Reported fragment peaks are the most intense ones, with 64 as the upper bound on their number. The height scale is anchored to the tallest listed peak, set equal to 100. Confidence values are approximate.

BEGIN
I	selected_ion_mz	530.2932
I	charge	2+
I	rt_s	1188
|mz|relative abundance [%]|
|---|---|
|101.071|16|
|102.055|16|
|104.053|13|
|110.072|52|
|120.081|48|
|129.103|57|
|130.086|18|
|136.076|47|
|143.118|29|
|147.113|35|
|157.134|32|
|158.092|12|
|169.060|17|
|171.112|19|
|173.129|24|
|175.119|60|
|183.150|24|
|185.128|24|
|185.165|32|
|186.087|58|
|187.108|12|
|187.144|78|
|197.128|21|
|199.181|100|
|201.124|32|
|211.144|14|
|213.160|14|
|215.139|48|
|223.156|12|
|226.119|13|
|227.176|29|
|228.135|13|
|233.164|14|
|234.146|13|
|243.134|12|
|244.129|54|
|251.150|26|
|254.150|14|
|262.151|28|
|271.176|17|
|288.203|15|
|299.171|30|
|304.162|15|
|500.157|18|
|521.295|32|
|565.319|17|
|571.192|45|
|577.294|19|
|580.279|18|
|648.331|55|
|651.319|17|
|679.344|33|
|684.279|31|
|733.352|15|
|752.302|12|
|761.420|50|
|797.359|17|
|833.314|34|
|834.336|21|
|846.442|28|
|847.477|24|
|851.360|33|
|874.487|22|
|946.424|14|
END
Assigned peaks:
101.071,immonium Q
158.092,a2
169.060,b2-NH3
175.119,y1
186.087,b2
262.151,y2
271.176,a3
299.171,b3
577.294,y5
648.331,y6
761.420,y7
Best match: GQLLASLDSR (prob. 99%)
PTMs: none; Chemical formula: C44H78N14O16; Protein: Periplasmic linker protein, putative (VC_1756, Q9KR86); Measured neutral mass: 1058.572 Da

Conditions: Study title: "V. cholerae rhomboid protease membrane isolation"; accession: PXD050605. The sample comes from Vibrio cholerae O1 biovar El Tor str. N16961. The sample: strain: N16961; material: membrane fraction; fraction: gel band 10. enzyme=trypsin. Instrument of acquisition: Orbitrap Fusion Lumos.